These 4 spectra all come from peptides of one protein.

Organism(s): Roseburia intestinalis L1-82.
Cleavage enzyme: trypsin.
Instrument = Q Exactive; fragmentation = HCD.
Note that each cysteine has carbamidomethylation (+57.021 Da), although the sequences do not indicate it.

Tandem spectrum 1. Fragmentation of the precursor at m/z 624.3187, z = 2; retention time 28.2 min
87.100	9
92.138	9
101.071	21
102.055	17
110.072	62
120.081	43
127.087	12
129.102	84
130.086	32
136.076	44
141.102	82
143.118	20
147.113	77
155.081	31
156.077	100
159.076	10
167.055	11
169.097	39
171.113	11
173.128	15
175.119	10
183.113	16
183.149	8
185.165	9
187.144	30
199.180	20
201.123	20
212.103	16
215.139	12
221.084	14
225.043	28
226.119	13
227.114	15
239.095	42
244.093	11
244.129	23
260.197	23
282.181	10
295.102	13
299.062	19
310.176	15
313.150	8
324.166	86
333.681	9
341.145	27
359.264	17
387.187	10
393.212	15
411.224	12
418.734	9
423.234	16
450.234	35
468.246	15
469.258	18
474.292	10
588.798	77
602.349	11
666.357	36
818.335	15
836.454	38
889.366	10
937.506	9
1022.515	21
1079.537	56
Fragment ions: Imm-Q (101.071) | Imm-E (102.055) | Imm-F (120.081) | y1-H2O (129.102) | y1-NH3 (130.086) | a2 (141.102) | y1 (147.113) | b2 (169.097) | PGG internal (212.103) | b3 (226.119) | GGE internal (244.093) | y2 (260.197) | PGGE internal (341.145) | y3 (359.264) | y4 (474.292) | y11²⁺ (588.798) | y5 (602.349) | y7 (836.454) | b9 (889.366) | y9 (1022.515) | y10 (1079.537)
Assignment: APGGESFQDVLK (0.99)

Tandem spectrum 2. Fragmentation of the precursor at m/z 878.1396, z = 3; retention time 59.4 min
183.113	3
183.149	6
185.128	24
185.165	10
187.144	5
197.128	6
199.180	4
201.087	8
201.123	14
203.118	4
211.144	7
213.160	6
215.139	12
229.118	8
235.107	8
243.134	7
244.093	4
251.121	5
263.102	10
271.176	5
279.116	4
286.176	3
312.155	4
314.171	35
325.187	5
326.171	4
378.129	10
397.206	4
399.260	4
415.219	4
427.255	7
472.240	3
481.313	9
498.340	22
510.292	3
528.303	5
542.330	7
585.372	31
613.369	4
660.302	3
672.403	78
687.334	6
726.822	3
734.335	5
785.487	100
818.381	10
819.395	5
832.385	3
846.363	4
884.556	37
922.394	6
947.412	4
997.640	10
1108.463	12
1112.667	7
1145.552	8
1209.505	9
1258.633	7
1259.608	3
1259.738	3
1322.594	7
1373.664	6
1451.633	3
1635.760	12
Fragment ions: IS-H2O internal (183.113) | PL-CO internal (183.149) | b2 (185.128) | LV-CO internal (185.165) | LT-CO internal (187.144) | LT-H2O internal (197.128) | AE internal (201.087) | IS internal (201.123) | PL internal (211.144) | LV internal (213.160) | LT internal (215.139) | DI internal (229.118) | DF-CO internal (235.107) | EL internal (243.134) | GEG internal (244.093) | DF internal (263.102) | y2-NH3 (271.176) | a3 (286.176) | b3 (314.171) | DFD internal (378.129) | a4 (399.260) | AELT internal (415.219) | b4 (427.255) | KDID internal (472.240) | y4-NH3 (481.313) | y4 (498.340) | b5-H2O (510.292) | b5 (528.303) | y5 (585.372) | y6 (672.403) | b13²⁺ (687.334) | y7 (785.487) | b15²⁺ (818.381) | y8 (884.556) | y9 (997.640) | y10 (1112.667) | b11 (1145.552) | b12 (1258.633) | y11 (1259.738) | b13 (1373.664) | b15 (1635.760)
Assignment: LAELTGEGMKDIDFDLVISSPLIR (0.99)

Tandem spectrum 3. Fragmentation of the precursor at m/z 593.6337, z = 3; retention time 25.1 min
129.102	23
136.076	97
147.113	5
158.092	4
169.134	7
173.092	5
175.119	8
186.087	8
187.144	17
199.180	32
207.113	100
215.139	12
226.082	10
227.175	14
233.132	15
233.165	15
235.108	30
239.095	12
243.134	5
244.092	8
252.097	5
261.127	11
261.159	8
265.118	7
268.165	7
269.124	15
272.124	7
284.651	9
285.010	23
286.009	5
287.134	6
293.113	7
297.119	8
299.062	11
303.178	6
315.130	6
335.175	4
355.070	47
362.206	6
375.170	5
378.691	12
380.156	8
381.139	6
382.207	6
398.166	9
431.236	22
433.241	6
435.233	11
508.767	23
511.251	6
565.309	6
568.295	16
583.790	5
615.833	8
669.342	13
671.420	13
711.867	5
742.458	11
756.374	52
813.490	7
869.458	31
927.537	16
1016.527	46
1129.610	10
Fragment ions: Imm-Y (136.076) | y1-NH3 (158.092) | AT internal (173.092) | y1 (175.119) | NA internal (186.087) | TI-CO internal (187.144) | a2 (207.113) | TI internal (215.139) | EN-H2O internal (226.082) | IF-CO internal (233.165) | b2 (235.108) | EN internal (244.092) | IF internal (261.159) | YE-CO internal (265.118) | NAT-H2O internal (269.124) | y6²⁺ (284.651) | NAT internal (287.134) | YE internal (293.113) | ENA-H2O internal (297.119) | y3 (303.178) | ENA internal (315.130) | y7²⁺ (335.175) | TIF internal (362.206) | y8²⁺ (378.691) | y5 (431.236) | ATIF internal (433.241) | y9²⁺ (435.233) | y10²⁺ (508.767) | y11²⁺ (565.309) | y6 (568.295) | y12²⁺ (615.833) | y7 (669.342) | y8 (756.374) | y9 (869.458) | y10 (1016.527) | y11 (1129.610)
Assignment: AYENATIFISTHGAAGR (0.99)

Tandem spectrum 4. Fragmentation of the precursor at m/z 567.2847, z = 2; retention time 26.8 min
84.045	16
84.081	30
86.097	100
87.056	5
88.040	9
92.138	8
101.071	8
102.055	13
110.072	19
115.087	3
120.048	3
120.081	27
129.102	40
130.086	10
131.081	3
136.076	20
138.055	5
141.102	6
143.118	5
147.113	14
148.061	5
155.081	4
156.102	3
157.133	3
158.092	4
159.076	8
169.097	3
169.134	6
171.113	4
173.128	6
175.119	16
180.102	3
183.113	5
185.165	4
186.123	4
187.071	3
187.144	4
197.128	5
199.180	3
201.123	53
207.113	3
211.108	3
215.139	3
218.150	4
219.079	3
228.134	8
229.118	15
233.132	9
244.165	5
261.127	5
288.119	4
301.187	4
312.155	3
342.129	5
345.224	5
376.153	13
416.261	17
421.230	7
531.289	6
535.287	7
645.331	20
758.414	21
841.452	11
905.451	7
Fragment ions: Imm-L/I (86.097) | Imm-N (87.056) | a1 (88.040) | GI-CO internal (143.118) | y1-NH3 (158.092) | DA-CO internal (159.076) | GI internal (171.113) | y1 (175.119) | DA internal (187.071) | a2 (201.123) | b2-H2O (211.108) | LN internal (228.134) | b2 (229.118) | IM[Oxidation]-CO internal (233.132) | IM[Oxidation] internal (261.127) | b3-CH4SO (312.155) | y3 (345.224) | b3 (376.153) | y4 (416.261) | y5 (531.289) | precursor-CH4SO²⁺ (535.287) | y6 (645.331) | y7 (758.414) | y8-CH4SO (841.452) | y8 (905.451)
Assignment: DIM[Oxidation]LNDAGIR (0.99)

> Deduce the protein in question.
Phosphoglycerate mutase family protein (pspA, C7G9S0).

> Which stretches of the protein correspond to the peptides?
DIMLNDAGIR (45-54), LAELTGEGMKDIDFDLVISSPLIR (55-78), APGGESFQDVLK (137-148), AYENATIFISTHGAAGR (162-178).

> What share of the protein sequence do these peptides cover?
The peptides cover 63 of the 226 residues, i.e. 28%.